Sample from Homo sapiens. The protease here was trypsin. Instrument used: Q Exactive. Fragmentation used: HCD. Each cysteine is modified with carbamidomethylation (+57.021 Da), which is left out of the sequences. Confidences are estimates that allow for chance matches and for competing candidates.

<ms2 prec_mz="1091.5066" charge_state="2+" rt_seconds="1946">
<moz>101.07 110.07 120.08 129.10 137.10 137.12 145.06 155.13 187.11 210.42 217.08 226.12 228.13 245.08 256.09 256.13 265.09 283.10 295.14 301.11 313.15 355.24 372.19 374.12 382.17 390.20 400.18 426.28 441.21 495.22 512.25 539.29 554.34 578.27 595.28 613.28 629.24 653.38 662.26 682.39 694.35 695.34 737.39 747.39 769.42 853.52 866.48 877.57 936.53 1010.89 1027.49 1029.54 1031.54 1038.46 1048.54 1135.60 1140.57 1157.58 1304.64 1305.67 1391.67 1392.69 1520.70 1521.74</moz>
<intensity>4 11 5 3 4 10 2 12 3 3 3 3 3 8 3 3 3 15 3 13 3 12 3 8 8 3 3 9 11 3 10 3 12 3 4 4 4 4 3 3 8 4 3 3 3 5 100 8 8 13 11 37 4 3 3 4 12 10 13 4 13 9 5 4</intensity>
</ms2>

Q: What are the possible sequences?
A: GSSSVDEESFQYPSQQATVK(+8.01) [99%]

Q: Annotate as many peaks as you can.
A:
m/z 155.13: y1
m/z 355.24: y3
m/z 426.28: y4
m/z 554.34: y5
m/z 682.39: y6
m/z 769.42: y7
m/z 866.48: y8
m/z 1029.54: y9
m/z 145.06: b2
m/z 662.26: b7
m/z 137.12: y1-H2O
m/z 1140.57: y10-NH3
m/z 301.11: b4-H2O
m/z 400.18: b5-H2O
m/z 187.11: internal SV
m/z 217.08: internal ES
m/z 245.08: internal DE
m/z 295.14: internal PSQ-H2O
m/z 313.15: internal PSQ
m/z 374.12: internal DEE
m/z 441.21: internal PSQQ
m/z 512.25: internal PSQQA
m/z 101.07: imm Q
m/z 120.08: imm F

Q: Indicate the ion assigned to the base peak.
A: m/z 866.48 is labelled y8, which refers to the last 8 residues (PSQQATVK), charge 1+.

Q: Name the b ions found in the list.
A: b2 and b7.

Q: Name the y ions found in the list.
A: y1, y3, y4, y5, y6, y7, y8 and y9.